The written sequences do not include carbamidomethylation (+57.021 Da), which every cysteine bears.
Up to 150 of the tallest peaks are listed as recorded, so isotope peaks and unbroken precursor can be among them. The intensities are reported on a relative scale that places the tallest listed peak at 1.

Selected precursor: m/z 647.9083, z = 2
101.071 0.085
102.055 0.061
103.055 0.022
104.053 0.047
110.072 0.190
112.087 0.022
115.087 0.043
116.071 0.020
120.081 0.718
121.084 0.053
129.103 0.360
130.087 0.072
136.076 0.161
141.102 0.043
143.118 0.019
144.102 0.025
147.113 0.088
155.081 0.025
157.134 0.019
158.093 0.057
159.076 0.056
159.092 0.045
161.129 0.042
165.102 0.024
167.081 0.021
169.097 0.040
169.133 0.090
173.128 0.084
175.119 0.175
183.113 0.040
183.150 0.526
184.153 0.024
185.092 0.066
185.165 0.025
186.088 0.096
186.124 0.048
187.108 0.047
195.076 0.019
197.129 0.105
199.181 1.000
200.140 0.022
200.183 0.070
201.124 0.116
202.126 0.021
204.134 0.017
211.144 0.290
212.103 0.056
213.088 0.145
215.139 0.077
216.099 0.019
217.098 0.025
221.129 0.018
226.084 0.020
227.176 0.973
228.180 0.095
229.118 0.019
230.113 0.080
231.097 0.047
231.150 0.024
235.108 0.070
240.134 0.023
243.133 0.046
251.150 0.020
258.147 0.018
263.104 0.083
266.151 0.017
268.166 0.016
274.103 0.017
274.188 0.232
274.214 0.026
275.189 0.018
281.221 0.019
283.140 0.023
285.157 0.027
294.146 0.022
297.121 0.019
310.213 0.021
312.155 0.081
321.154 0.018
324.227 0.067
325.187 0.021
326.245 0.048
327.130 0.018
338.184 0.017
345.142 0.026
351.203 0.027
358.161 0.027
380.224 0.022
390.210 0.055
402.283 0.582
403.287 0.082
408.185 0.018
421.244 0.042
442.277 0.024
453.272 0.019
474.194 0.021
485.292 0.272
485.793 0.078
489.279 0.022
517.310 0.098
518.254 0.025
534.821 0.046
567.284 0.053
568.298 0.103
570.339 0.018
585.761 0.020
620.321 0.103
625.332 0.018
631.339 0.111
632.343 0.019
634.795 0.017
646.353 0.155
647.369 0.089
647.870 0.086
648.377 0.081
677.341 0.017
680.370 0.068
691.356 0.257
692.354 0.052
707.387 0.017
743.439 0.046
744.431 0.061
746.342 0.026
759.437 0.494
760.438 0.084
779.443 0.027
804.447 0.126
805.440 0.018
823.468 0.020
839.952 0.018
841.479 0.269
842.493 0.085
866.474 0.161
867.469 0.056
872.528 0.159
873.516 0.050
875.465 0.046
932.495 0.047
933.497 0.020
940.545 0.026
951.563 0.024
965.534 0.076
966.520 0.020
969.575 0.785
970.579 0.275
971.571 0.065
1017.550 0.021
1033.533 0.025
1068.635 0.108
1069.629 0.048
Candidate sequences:
#1 IIVPIIEDVRK | 99%
Mods: none
Calculated monoisotopic mass: 1293.8020 Da
Precursor mass error: +0.0 ppm
Matched intensity: 53%
Backbone bonds with an ion: 7 of 10
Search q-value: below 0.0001
Order not shown by the fragments: I6-E7, V9-R10
Peaks accounted for: 102.055 imm E, 112.087 imm R-NH3, 129.103 y_1-H2O, 130.087 y_1-NH3, 147.113 y_1, 169.133 internal VP-CO, 183.150 internal PI-CO, 184.153 internal PI-CO M+1, 197.129 internal VP, 199.181 a_2, 200.183 a_2 M+1, 211.144 internal PI, 215.139 internal IE-CO, 227.176 b_2, 228.180 b_2 M+1, 243.133 internal IE, 310.213 internal IVP, 324.227 internal PII, 326.245 b_3, 358.161 internal IED, 380.224 y_6++, 402.283 y_3, 403.287 y_3 M+1, 453.272 internal PIIE, 485.292 y_8++, 485.793 y_8++ M+1, 517.310 y_4, 534.821 y_9++, 568.298 internal PIIED, 759.437 y_6, 760.438 y_6 M+1, 872.528 y_7, 951.563 y_8-H2O, 969.575 y_8, 970.579 y_8 M+1, 1068.635 y_9, 1069.629 y_9 M+1

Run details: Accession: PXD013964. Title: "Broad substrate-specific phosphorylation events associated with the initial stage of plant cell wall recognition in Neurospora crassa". organism=Neurospora crassa. Recorded for this sample: strain: FGSC 2489; genotype: wild type; medium: Vogel's salts, pre-grown on 2% sucrose; treatment: D-galacturonic acid + L-rhamnose; dose: 1 mM each; time: 2 minute. The sample was digested using trypsin. Note that the instrument was Q Exactive.